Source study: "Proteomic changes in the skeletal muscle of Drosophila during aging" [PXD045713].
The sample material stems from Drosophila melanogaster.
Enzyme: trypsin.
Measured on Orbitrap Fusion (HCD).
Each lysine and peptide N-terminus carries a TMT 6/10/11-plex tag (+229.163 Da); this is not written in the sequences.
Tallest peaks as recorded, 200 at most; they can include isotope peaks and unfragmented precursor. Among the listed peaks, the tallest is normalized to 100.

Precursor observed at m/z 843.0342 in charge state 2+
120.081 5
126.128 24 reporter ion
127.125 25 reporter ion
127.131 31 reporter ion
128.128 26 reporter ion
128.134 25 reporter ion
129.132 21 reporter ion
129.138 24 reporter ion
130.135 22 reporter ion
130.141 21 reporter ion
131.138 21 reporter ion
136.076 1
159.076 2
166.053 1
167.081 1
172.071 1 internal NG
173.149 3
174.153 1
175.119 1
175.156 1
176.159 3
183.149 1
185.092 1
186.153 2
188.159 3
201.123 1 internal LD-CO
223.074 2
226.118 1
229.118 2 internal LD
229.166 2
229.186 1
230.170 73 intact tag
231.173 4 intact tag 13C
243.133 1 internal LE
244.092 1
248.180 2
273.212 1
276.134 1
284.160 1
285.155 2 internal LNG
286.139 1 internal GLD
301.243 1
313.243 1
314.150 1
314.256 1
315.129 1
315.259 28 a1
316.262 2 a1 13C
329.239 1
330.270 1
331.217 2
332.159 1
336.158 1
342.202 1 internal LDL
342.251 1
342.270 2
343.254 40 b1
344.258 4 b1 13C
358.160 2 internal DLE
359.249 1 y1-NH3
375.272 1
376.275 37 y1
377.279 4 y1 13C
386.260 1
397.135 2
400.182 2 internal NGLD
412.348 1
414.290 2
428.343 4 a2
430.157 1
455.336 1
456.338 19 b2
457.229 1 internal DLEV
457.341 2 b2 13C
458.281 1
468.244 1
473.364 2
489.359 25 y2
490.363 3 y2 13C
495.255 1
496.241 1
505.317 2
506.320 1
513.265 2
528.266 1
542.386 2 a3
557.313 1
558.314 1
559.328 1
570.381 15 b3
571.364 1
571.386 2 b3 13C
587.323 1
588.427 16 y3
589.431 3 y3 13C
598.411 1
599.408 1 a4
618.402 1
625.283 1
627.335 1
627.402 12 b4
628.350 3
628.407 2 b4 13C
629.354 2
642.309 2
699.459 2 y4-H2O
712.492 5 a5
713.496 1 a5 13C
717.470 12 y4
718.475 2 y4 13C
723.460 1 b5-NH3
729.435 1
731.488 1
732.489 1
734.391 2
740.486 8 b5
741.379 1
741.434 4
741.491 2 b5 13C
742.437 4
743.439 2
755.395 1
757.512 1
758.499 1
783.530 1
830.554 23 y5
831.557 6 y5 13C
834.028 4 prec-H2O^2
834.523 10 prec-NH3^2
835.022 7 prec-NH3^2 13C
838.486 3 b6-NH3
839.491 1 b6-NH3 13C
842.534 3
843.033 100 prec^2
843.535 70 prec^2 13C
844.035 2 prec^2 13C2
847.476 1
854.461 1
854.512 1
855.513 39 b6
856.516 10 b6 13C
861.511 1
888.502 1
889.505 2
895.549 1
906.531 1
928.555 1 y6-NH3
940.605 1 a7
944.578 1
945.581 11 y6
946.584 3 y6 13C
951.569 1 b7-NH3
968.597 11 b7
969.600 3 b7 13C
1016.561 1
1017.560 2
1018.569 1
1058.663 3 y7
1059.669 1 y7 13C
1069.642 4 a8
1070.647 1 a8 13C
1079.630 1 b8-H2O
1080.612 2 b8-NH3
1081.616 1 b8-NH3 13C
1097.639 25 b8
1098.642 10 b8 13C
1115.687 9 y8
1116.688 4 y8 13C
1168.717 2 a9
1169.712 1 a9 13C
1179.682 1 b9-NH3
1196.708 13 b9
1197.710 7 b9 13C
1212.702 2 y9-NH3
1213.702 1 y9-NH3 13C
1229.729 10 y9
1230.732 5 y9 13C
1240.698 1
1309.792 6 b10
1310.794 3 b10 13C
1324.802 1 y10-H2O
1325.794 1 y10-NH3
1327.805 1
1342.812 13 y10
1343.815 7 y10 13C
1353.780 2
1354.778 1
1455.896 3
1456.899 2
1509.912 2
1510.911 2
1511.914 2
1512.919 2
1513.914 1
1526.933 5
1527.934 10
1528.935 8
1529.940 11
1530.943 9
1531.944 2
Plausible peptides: {"ILNGLDLEVLK": "99%"}
PTMs: only the fixed ones
Molecular formula: C72[13C]8H139N15[15N]2O21
Matched intensity: 85%
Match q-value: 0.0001
Source protein: Multidrug resistance protein homolog 65 (Mdr65, Q00748)
Protein positions: 1076-1086
Species: Drosophila melanogaster
Measured neutral mass: 1684.054 Da
Residues the ladder does not order: none